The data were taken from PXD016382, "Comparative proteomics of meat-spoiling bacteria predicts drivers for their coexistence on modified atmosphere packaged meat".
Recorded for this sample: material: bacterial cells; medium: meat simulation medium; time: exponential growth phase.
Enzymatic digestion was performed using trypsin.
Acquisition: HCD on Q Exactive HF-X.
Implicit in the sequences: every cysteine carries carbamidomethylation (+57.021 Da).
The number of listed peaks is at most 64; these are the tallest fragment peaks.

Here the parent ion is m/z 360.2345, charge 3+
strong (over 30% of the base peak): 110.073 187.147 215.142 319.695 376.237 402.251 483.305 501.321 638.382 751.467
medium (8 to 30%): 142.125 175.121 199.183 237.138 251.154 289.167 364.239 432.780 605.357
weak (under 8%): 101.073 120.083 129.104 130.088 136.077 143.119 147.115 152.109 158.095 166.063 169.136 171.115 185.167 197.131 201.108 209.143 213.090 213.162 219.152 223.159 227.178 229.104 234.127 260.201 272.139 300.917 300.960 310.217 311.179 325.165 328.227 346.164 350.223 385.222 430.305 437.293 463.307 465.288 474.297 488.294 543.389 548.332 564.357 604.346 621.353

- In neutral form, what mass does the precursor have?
  By the relation M = (m/z − 1.00728) × 3, M is 1077.682 Da.

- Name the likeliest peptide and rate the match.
    ITILHVINR (99%)

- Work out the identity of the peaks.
  a2: 187.147
y5²⁺: 319.695
y4: 501.321
y5: 638.382
y6²⁺: 376.237
y6: 751.467
b2: 215.142
y3: 402.251
y8²⁺: 483.305
immonium H: 110.073
LH internal: 251.154
y1: 175.121
y7²⁺: 432.780
IL-CO internal: 199.183
HV internal: 237.138
y2: 289.167
ILH internal: 364.239
TILH internal: 465.288
HV-CO internal: 209.143
LHV internal: 350.223
LH-CO internal: 223.159
VI-CO internal: 185.167
b2-H2O: 197.131
y2-NH3: 272.139
y5-NH3: 621.353
y8-H2O²⁺: 474.297
IL internal: 227.178
b3: 328.227
VI internal: 213.162
ILHV internal: 463.307
y1-NH3: 158.095
y3-NH3: 385.222
b3-H2O: 310.217
y5-NH3²⁺: 311.179

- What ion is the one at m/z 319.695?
  That peak, m/z 319.695, is y5²⁺: the last 5 residues (HVINR), charge 2+.

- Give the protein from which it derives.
  Universal stress protein (MX635_02815, A0AAW8RCI8, Carnobacterium divergens), residues 33 to 41 (shared; other genes: 1).